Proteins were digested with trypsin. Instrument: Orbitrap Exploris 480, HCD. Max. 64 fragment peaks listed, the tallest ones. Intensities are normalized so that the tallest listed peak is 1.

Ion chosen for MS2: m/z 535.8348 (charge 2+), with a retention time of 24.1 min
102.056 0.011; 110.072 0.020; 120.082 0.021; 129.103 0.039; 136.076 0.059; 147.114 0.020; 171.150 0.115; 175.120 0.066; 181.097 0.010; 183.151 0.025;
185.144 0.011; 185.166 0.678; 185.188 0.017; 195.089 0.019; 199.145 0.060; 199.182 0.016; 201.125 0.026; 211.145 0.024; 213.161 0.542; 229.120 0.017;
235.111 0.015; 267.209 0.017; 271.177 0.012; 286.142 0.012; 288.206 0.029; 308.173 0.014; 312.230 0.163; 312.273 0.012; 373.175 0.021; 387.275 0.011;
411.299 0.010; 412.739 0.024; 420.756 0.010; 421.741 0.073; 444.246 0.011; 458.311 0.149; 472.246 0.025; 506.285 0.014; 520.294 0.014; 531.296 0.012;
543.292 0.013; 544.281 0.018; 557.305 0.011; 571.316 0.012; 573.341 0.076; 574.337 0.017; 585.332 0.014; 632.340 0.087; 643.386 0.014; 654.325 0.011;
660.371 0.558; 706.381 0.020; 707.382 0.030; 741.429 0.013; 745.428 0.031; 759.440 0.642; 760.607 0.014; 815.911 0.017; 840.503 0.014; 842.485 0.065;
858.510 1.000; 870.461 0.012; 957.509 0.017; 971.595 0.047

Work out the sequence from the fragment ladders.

The neutral mass of the precursor (m/z 535.8348, 2+) is 1069.655 Da.

The y-ion series, read from the C-terminus, with a start of 19.018 (water plus a proton):
y1 175.120: +156.102 = R
y2 288.206: +113.086 = L/I
y3 387.275: +99.069 = V
y4 458.311: +71.036 = A
y5 573.341: +115.030 = D
y6 660.371: +87.030 = S
y7 759.440: +99.069 = V
y8 858.510: +99.070 = V
y9 971.595: +113.085 = L/I
Last y ion to MH+: 99.07 = V

From the N-terminus, the b series, with one proton (1.007) as its origin:
b2 213.161: +212.154 = a gap, perhaps L/I + V
b3 312.230: +99.069 = V
b4 411.299: +99.069 = V

Match = VIVVSDAVIR, mass (calc.) = 1069.650 Da. Note that the steps do not separate L from I.

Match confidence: 0.99
What each peak is:
* 858.510 = y8
* 185.166 = a2
* 759.440 = y7
* 660.371 = y6
* 213.161 = b2
* 312.230 = b3
* 458.311 = y4
* 171.150 = internal-VV-CO
* 573.341 = y5
* 175.120 = y1
* 199.145 = internal-VV
* 971.595 = y9
* 288.206 = y2
* 373.175 = internal-VSDA
* 840.503 = y8-H2O
* 741.429 = y7-H2O
* 286.142 = internal-DAV
* 271.177 = y2-NH3
* 387.275 = y3
* 420.756 = y8-H2O(2+)
* 411.299 = b4